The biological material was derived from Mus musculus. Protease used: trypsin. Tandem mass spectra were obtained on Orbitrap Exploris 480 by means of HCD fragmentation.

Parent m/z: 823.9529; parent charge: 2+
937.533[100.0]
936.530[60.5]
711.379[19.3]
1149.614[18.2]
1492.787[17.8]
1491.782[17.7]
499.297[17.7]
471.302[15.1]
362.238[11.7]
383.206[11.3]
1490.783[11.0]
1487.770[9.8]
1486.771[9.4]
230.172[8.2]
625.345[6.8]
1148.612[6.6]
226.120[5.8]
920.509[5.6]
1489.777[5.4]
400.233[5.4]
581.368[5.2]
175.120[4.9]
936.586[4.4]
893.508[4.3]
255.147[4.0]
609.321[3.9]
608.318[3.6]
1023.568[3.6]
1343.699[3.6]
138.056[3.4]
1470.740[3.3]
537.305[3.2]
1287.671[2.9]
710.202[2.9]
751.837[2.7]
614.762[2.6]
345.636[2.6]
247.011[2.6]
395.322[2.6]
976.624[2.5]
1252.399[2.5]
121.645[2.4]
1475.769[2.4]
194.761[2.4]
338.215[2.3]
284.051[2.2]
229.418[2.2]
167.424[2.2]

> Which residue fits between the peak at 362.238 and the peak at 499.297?
Observed difference: 137.059. Matching residue: histidine (H). Residue mass: 137.059.

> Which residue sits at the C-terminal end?
R, that is, arginine.

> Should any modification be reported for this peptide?
Yes: a TMTpro tag on the N-terminus.

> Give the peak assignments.
* 175.120 = y(1)
* 362.238 = b(1)
* 383.206 = y(3)-NH3
* 400.233 = y(3)
* 471.302 = a(2)
* 499.297 = b(2)
* 537.305 = PTLPQ internal
* 608.318 = y(5)-NH3
* 625.345 = y(5)
* 711.379 = b(4)
* 936.530 = y(8)
* 1148.612 = y(10)

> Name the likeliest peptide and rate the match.
- [TMTpro]-GHPDPTLPQPQR 98%

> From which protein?
Palmitoyl thioesterase CPT1C (Cpt1c, Q8BGD5), residues 502 to 513.

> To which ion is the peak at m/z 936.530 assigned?
m/z 936.530 is labelled y(8), which refers to the last 8 residues (PTLPQPQR), charge 1+.